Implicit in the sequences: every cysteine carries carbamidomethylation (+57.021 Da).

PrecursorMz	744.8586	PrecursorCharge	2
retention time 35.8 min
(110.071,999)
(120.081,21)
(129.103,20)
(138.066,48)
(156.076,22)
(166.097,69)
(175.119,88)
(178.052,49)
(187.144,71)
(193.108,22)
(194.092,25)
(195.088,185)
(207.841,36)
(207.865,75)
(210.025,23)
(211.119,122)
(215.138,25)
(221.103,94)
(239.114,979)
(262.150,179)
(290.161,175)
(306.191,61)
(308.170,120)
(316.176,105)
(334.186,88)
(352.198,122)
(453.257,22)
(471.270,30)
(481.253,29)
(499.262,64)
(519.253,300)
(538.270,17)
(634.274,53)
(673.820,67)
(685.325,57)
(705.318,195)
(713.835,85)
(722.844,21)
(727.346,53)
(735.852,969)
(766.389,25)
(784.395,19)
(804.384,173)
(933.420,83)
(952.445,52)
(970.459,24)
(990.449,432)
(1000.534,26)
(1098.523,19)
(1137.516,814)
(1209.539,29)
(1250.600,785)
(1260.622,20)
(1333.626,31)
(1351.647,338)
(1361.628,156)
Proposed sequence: HTIFGEVADQESR (99%)
Chemical formula: C63H97N19O23; Monoisotopic mass: 1487.7005 Da; Precursor error: +1.5 ppm; Share of listed intensity explained: 83%; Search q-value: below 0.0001; Residues whose order the peaks leave open: none
What each peak is:
(110.071,999) [imm. H]
(120.081,21) [imm. F]
(129.103,20) [?]
(138.066,48) [?]
(156.076,22) [?]
(166.097,69) [?]
(175.119,88) [y1+]
(178.052,49) [?]
(187.144,71) [int(TI-CO)]
(193.108,22) [?]
(194.092,25) [?]
(195.088,185) [?]
(207.841,36) [?]
(207.865,75) [?]
(210.025,23) [?]
(211.119,122) [a2+]
(215.138,25) [int(TI)]
(221.103,94) [b2-H2O+]
(239.114,979) [b2+]
(262.150,179) [y2+]
(290.161,175) [?]
(306.191,61) [?]
(308.170,120) [?]
(316.176,105) [?]
(334.186,88) [b3-H2O+]
(352.198,122) [b3+]
(453.257,22) [?]
(471.270,30) [a4+]
(481.253,29) [b4-H2O+]
(499.262,64) [b4+]
(519.253,300) [y4+]
(538.270,17) [b5-H2O+]
(634.274,53) [y5+]
(673.820,67) [?]
(685.325,57) [b6+]
(705.318,195) [y6+]
(713.835,85) [?]
(722.844,21) [?]
(727.346,53) [?]
(735.852,969) [precursor-H2O++]
(766.389,25) [b7-H2O+]
(784.395,19) [b7+]
(804.384,173) [y7+]
(933.420,83) [y8+]
(952.445,52) [b9-H2O+]
(970.459,24) [b9+]
(990.449,432) [y9+]
(1000.534,26) [?]
(1098.523,19) [b10+]
(1137.516,814) [y10+]
(1209.539,29) [b11-H2O+]
(1250.600,785) [y11+]
(1260.622,20) [?]
(1333.626,31) [y12-H2O+]
(1351.647,338) [y12+]
(1361.628,156) [?]

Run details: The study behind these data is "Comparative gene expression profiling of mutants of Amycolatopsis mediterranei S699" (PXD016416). The sample originates from Amycolatopsis mediterranei S699. Digest: trypsin. Run on Q Exactive.